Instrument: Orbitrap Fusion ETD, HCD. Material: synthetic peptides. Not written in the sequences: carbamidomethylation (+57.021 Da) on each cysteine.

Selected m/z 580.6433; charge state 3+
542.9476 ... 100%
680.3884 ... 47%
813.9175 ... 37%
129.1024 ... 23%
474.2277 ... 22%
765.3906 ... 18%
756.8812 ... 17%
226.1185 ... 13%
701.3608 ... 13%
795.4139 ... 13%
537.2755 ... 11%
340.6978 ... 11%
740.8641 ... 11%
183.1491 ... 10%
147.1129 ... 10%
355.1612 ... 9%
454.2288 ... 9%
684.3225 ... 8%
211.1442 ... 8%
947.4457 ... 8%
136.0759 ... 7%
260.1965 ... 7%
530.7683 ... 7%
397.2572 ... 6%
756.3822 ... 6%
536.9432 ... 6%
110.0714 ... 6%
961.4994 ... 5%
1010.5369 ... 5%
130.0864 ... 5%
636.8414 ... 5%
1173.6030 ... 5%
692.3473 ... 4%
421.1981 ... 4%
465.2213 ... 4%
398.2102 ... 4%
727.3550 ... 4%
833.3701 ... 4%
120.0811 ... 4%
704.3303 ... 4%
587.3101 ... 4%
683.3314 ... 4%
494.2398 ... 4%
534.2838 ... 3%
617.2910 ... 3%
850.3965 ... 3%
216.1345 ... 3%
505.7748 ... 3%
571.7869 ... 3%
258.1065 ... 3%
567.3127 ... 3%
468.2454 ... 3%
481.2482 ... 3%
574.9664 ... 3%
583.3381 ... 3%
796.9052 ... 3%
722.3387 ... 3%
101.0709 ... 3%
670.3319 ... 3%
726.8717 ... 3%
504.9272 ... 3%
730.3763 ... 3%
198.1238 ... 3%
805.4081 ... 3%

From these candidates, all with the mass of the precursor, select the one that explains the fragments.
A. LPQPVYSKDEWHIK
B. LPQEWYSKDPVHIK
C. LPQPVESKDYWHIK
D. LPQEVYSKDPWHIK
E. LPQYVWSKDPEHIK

LPQEVYSKDPWHIK, labeled D. Matching the b and y ions to the spectrum gives 9 for A, 10 for B, 9 for C, 22 for D and 8 for E.

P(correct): 99%
Labelled peaks:
147.11	y1
260.20	y2
397.26	y3
583.34	y4
680.39	y5
340.70	y5 2+
795.41	y6
398.21	y6 2+
1010.54	y8
505.77	y8 2+
1173.60	y9
587.31	y9 2+
636.84	y10 2+
701.36	y11 2+
765.39	y12 2+
813.92	y13 2+
542.95	y13 3+
211.14	b2
468.25	b4
567.31	b5
730.38	b6
530.77	b9 2+
740.86	b12 2+
129.10	y1-H2O
130.09	y1-NH3
756.38	y12-H2O 2+
756.88	y12-NH3 2+
805.41	y13-NH3 2+
183.15	a2
574.97	p-NH3 3+
198.12	int(PQ-CO)
216.13	int(SK)
226.12	int(PQ)
258.11	int(QE)
355.16	int(PQE)
421.20	int(PWH)
454.23	int(PQEV)
534.28	int(PWHI)
617.29	int(PQEVY)
704.33	int(PQEVYS)
101.07	imm. Q
110.07	imm. H
136.08	imm. Y